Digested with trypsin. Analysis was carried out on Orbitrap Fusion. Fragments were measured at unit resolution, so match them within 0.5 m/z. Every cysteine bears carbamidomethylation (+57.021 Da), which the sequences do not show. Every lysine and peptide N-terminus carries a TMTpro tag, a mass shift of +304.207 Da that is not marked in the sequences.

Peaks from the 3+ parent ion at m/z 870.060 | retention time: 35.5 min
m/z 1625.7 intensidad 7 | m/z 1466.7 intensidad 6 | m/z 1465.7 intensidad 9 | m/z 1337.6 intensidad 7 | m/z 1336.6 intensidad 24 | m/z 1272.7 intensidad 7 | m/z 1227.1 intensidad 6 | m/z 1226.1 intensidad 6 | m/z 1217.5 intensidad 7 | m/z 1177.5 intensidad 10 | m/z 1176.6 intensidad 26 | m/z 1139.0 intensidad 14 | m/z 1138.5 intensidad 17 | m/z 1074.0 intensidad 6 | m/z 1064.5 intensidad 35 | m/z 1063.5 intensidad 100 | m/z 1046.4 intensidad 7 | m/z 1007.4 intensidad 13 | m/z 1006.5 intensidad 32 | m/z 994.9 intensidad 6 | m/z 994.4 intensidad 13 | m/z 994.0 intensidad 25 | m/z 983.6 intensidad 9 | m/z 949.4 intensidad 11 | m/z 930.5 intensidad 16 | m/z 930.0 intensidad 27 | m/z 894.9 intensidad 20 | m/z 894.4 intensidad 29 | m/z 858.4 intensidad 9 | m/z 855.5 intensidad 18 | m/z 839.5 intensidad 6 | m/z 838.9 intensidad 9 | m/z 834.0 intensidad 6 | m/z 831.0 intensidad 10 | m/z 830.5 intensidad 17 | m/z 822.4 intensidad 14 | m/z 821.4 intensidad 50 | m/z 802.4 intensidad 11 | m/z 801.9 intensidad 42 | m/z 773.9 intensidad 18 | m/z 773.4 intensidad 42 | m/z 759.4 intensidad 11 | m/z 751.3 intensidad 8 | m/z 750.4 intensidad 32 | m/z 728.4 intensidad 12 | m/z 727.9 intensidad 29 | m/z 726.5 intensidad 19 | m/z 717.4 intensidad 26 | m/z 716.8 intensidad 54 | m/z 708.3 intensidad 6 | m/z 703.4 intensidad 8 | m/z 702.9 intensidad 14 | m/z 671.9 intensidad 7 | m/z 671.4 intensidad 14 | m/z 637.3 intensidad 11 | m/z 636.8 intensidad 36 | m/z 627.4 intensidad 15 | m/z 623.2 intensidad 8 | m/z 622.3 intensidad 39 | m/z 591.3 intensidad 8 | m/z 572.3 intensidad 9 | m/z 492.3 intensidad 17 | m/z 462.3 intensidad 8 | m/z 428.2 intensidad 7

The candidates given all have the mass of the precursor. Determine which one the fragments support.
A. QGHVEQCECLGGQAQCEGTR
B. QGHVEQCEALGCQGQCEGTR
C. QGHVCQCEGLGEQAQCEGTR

Result: A, QGHVEQCECLGGQAQCEGTR. Matched fragment ions of the b and y series: 30 for A, 22 for B and 15 for C.

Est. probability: 99%
Annotation: [(1063.5, "y10"), (716.8, "b9^2"), (821.4, "y7"), (801.9, "b11^2"), (773.4, "b10^2"), (622.3, "y5"), (636.8, "b8^2"), (1064.5, "y10 isotope"), (750.4, "y6"), (1006.5, "y9"), (894.4, "b13^2"), (930.0, "b14^2"), (1176.6, "y11"), (994.0, "b15^2"), (1336.6, "y12"), (726.5, "b4"), (855.5, "b5"), (1138.5, "b17^2"), (830.5, "b12^2"), (492.3, "b6^2"), (627.4, "b3"), (822.4, "y7 isotope"), (1007.4, "y9 isotope"), (949.4, "y8"), (1177.5, "y11 isotope"), (983.6, "b6"), (572.3, "b7^2"), (1465.7, "y13"), (462.3, "y4"), (623.2, "y5 isotope"), (751.3, "y6 isotope"), (1217.5, "b19^2"), (1272.7, "b8"), (1337.6, "y12 isotope"), (1625.7, "y14"), (428.2, "b5^2"), (1046.4, "y10-NH3"), (1074.0, "b16^2"), (1466.7, "y13 isotope")]